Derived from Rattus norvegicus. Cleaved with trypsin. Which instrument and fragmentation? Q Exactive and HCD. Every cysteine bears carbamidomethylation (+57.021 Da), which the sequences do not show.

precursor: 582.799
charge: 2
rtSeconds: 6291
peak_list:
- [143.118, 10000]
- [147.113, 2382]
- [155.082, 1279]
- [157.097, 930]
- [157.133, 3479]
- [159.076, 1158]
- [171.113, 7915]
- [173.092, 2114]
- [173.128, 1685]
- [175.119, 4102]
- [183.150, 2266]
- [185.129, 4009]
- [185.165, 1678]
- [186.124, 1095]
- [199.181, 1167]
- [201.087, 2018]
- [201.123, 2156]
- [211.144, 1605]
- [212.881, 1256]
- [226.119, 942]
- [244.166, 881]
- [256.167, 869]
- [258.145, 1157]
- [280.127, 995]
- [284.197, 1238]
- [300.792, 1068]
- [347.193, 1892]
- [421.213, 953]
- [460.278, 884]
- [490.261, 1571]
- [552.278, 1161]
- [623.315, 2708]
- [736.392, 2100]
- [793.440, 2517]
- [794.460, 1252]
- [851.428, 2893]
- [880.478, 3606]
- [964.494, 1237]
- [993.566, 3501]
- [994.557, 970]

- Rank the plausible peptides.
  EALDLAEFTR 99%

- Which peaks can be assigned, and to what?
  175.12,y1
552.28,y4
623.32,y5
736.39,y6
851.43,y7
201.09,b2
173.09,a2